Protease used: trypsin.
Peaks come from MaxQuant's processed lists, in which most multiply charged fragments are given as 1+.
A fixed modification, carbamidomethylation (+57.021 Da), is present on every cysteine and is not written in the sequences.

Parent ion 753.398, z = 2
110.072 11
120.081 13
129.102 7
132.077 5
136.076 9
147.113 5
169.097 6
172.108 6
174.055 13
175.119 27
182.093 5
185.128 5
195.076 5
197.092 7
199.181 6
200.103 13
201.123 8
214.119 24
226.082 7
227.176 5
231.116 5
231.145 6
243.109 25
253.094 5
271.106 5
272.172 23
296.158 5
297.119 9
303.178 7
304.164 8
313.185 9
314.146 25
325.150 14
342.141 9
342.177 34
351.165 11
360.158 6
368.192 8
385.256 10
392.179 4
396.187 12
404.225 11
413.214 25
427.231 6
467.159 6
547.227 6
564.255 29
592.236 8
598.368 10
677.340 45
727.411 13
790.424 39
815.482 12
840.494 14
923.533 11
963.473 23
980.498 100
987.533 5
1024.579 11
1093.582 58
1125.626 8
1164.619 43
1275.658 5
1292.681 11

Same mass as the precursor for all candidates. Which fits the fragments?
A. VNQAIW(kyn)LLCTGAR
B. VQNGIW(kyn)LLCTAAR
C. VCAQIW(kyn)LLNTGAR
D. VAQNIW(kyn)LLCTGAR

A. In terms of matched b and y ions, the counts are 13 for A, 3 for B, 3 for C and 9 for D.

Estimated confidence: fairly confident, 90%
Peak identities: 980.498 y8; 1093.582 y9; 677.340 y6; 1164.619 y10; 790.424 y7; 342.177 b3; 564.255 y5; 175.119 y1; 314.146 internal-NQA; 243.109 internal-NQ; 413.214 b4; 214.119 b2; 963.473 y8-NH3; 325.150 b3-NH3; 200.103 internal-QA; 396.187 b4-NH3; 404.225 y4; 1292.681 y11; 313.185 internal-QAI; 304.164 internal-IW(kyn); 197.092 b2-NH3; 303.178 y3; 547.227 y5-NH3; 427.231 internal-NQAI; 199.181 internal-LL-CO; 172.108 internal-QA-CO; 185.128 internal-AI; 1275.658 y11-NH3; 227.176 internal-LL